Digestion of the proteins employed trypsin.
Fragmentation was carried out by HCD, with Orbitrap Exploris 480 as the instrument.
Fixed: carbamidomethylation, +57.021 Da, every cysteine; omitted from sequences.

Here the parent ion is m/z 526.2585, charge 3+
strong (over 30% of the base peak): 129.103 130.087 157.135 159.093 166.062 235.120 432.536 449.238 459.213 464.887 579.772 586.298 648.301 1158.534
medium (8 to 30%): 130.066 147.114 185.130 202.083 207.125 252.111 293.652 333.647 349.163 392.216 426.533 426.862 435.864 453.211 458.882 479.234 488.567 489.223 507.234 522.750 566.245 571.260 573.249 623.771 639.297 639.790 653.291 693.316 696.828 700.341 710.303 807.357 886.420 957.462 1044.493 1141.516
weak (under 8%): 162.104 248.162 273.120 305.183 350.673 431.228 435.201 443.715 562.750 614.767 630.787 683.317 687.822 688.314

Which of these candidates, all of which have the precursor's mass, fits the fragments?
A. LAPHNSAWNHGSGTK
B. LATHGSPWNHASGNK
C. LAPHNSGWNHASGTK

A, sequence LAPHNSAWNHGSGTK. b and y ions matched in the spectrum: 20 for A, 3 for B and 13 for C.

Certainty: very high, 99%
Peaks accounted for: 129.103 (y1-H2O), 130.087 (y1-NH3), 147.114 (y1), 157.135 (a2), 159.093 (Imm-W), 185.130 (b2), 202.083 (int NS), 207.125 (int PH-CO), 235.120 (int PH), 248.162 (y2), 252.111 (int HN), 273.120 (int NSA), 293.652 (y6^2), 305.183 (y3), 349.163 (int PHN), 350.673 (y7^2), 392.216 (y4), 431.228 (y5-H2O), 432.536 (y12^3), 435.201 (y8-NH3^2), 443.715 (y8^2), 449.238 (y5), 464.887 (y13^3), 479.234 (y9^2), 488.567 (y14^3), 507.234 (int PHNSA), 522.750 (y10^2), 571.260 (y11-NH3^2), 579.772 (y11^2), 586.298 (y6), 639.297 (y12-H2O^2), 639.790 (y12-NH3^2), 648.301 (y12^2), 683.317 (y7-NH3), 687.822 (y13-H2O^2), 688.314 (y13-NH3^2), 693.316 (int PHNSAW), 696.828 (y13^2), 700.341 (y7), 886.420 (y8), 957.462 (y9), 1044.493 (y10), 1141.516 (y11-NH3), 1158.534 (y11)